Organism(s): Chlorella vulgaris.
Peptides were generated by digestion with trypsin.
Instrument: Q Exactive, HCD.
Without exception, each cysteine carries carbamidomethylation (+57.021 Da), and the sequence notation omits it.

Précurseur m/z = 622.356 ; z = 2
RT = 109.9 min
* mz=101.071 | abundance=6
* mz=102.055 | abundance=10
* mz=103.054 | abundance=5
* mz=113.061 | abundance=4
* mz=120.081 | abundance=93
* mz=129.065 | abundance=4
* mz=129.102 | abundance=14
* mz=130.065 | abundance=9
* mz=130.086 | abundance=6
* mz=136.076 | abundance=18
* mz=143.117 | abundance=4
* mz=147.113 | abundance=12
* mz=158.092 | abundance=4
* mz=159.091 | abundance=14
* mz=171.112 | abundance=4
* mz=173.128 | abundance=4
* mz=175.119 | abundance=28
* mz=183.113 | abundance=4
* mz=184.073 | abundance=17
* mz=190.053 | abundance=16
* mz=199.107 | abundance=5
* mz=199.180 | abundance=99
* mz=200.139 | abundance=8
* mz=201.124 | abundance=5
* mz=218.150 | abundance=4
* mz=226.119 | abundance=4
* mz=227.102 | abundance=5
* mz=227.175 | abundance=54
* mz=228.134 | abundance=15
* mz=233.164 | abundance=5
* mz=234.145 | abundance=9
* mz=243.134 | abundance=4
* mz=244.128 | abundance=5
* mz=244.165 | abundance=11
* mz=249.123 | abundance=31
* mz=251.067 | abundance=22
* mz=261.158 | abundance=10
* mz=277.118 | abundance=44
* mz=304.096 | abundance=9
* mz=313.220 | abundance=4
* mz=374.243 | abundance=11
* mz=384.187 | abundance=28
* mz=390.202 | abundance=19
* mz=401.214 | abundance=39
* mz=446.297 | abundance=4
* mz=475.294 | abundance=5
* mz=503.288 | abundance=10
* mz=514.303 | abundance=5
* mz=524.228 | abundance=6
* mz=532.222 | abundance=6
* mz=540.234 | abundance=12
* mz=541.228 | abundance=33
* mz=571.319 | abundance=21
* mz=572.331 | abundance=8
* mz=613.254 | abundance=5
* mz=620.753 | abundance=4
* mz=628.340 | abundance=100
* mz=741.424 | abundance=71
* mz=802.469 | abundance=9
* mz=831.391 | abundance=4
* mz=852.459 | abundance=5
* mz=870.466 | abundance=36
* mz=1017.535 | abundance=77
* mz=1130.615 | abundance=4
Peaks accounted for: 175.119 y1, 401.214 y3, 571.319 y5, 628.340 y6, 741.424 y7, 870.466 y8, 1017.535 y9, 1130.615 y10, 227.175 b2, 374.243 b3, 503.288 b4, 158.092 y1-NH3, 384.187 y3-NH3, 852.459 y8-H2O, 199.180 a2, 475.294 a4, 143.117 internal LG-CO, 171.112 internal LG, 199.107 internal PE-CO, 227.102 internal PE, 228.134 internal LGG, 233.164 internal IF-CO, 243.134 internal EL, 249.123 internal FE-CO, 261.158 internal IF, 277.118 internal FE, 390.202 internal IFE, 102.055 imm. E, 120.081 imm. F
Interpretation: LIFELGGIPER (almost certain, 99%)
Formula: C58H94N14O16; Calculated monoisotopic mass: 1242.6972 Da; Share of listed intensity explained: 73%; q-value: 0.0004; Source protein: Tr-type G domain-containing protein (D9Q98_006853, A0A9D4TJ30); Organism: Chlorella vulgaris; Observed mass: 1242.697 Da